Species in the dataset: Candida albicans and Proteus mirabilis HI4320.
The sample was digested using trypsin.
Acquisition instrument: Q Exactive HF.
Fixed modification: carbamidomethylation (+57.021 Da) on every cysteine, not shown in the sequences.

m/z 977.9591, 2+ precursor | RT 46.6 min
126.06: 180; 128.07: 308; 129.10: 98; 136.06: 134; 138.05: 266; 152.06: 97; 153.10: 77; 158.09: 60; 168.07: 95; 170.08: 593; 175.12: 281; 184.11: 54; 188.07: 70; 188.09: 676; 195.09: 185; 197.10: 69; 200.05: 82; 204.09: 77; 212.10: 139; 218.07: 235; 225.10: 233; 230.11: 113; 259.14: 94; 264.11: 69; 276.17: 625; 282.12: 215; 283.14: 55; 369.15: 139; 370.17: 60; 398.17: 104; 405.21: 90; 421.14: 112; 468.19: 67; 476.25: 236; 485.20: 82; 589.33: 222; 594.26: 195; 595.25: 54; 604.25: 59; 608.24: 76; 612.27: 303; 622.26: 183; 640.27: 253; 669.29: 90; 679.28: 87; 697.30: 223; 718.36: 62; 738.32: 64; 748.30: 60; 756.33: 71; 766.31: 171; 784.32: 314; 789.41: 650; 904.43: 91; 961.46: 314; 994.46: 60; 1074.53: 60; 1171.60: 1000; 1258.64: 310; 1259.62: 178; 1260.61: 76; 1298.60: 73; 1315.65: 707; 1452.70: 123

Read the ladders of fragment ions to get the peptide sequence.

Given a precursor m/z of 977.9591 and a charge of 2+, the neutral mass equals 1953.904 Da.

From the C-terminus, the y series, with water plus one proton (19.018) as its origin:
y1 175.12: +156.10 = R
y2 276.17: +101.05 = T
y3 405.21: +129.04 = E
y4 476.25: +71.04 = A
y5 589.33: +113.08 = L/I
y6 718.36: +129.03 = E
y7 789.41: +71.05 = A
y8 904.43: +115.02 = D
y9 961.46: +57.03 = G
y10 1074.53: +113.07 = L/I
y11 1171.60: +97.07 = P
y12 1258.64: +87.04 = S
y13 1315.65: +57.01 = G
y14 1452.70: +137.05 = H
Remaining mass between the last y ion and MH+: 502.21 = an open gap

For the b series, read from the N-terminus and start from a proton (1.007):
b? 230.11: +229.10 = tentatively Q + T, order unknown
b? 640.27: +410.16 = an open gap
b? 697.30: +57.03 = G
b? 784.32: +87.02 = S
b? 994.46: +210.14 = tentatively L/I + P, order unknown

Given the precursor mass, the b ion at 230.11 and the y ion at 1452.70 break bonds that are 273.11 apart: tentatively C(+57.02) + L/I, or S + W, order unknown

That gives {229.10}{273.11}HGSPLGDAELAETR; these steps do not settle the rest. Read L as L or I.

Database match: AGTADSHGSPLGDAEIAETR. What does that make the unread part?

229.10: AGT, 229.106 by calculation
273.11: ADS, 273.096 by calculation
The peptide's calculated mass is 1953.903 Da.

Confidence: 0.99
Explained peaks:
y1	175.12
y2	276.17
y3	405.21
y4	476.25
y5	589.33
y6	718.36
y7	789.41
y8	904.43
y9	961.46
y10	1074.53
y11	1171.60
y12	1258.64
y13	1315.65
y14	1452.70
b3	230.11
b7	640.27
b8	697.30
b9	784.32
b11	994.46
y1-NH3	158.09
y2-NH3	259.14
y13-NH3	1298.60
b3-H2O	212.10
b4-H2O	283.14
b5-H2O	398.17
b6-H2O	485.20
b7-H2O	622.26
b8-H2O	679.28
b9-H2O	766.31
a7	612.27
a8	669.29
a9	756.33
int(HG)	195.09
int(SH-CO)	197.10
int(SH)	225.10
int(SHG-H2O)	264.11
int(SHG)	282.12
int(SHGS)	369.15